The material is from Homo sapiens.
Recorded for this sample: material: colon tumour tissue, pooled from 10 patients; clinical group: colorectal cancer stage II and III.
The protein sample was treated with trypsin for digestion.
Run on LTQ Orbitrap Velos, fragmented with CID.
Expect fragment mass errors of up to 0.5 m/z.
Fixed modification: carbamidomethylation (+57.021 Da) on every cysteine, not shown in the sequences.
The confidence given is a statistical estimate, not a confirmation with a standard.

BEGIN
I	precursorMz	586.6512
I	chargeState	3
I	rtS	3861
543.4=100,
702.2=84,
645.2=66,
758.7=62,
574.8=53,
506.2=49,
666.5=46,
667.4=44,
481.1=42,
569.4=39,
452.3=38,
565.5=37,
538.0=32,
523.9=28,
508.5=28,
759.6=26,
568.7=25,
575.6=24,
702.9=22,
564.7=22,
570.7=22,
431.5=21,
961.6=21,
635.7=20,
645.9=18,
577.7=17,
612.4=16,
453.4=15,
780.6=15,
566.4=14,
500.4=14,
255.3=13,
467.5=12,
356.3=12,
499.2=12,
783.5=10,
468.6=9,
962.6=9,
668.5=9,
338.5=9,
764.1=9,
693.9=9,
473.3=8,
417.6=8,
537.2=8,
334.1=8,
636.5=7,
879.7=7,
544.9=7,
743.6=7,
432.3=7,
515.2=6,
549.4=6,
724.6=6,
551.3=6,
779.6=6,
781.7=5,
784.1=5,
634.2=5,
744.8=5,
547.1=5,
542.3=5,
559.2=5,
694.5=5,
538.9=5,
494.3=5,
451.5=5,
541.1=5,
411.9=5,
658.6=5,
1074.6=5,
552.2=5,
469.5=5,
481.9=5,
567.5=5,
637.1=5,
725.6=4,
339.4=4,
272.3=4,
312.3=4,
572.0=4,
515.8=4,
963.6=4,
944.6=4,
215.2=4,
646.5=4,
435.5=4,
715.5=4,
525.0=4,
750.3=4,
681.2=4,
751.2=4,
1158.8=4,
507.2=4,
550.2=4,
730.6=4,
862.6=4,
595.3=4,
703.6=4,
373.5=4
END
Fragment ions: 780.6 y6, 565.5 y9 2+, 645.2 y10 2+, 702.2 y11 2+, 758.7 y12 2+, 452.3 b4-NH3, 783.5 b13-H2O 2+, 431.5 b7-H2O 2+ or y7-H2O 2+, 781.7 y6 iso1
Best hit: QLLNCLHVITLYN(+0.98)R [80%] / Q(+0.98)LLNCLHVITLYNR [10%]
Neutral mass: 1756.932 Da